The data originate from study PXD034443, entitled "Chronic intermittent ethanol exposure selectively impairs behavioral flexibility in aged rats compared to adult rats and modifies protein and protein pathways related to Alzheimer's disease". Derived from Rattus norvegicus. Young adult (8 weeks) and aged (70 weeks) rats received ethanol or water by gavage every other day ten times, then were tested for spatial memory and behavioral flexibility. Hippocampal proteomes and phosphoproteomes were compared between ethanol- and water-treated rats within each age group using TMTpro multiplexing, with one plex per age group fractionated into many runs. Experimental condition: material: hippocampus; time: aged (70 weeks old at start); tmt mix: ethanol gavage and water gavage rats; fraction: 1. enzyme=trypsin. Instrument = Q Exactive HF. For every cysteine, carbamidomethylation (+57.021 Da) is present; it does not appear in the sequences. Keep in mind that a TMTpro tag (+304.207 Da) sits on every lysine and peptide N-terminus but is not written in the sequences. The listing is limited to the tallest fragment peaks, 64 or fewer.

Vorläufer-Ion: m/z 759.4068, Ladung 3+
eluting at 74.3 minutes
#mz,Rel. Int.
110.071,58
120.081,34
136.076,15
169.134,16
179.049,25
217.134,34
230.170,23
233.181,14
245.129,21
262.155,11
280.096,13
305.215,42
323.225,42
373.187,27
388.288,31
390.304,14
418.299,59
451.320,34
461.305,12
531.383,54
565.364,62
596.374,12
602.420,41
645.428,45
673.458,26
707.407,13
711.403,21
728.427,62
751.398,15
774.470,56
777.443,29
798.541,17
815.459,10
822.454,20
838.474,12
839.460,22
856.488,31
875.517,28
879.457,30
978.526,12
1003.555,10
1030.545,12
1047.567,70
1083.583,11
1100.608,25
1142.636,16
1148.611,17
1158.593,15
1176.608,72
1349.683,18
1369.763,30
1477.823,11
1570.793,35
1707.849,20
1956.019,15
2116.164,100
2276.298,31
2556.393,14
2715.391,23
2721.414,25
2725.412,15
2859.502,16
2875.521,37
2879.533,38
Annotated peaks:
565.364	y(2) +KN
728.427	y(3) +Y
856.488	y(4) +Q
1003.555	y(5) +F
1100.608	y(6) +P
418.299	b(1) +L
531.383	b(2) +L
645.428	b(3) +N
774.470	b(4) +E
875.517	b(5) +T
1047.567	b(7) +GD
1176.608	b(8) +E
711.403	y(3)-NH3
838.474	y(4)-H2O
839.460	y(4)-NH3
1083.583	y(6)-NH3
1030.545	b(7)-NH3
1158.593	b(8)-H2O
390.304	a(1)
1148.611	a(8)
373.187	internal-PFQ
120.081	imm. F
136.076	imm. Y
305.215	whole tag
Proposed peptide: LLNETGDEPFQYKN, very high, 99%
PTMs: only the fixed ones
Backbone bonds with an ion: 11 of 13
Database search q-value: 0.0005
From protein: Glutamine synthetase (Glul, P09606)
Peptide ends: one end was not made by the enzyme
Residues whose order the peaks leave open: G6-D7, K13-N14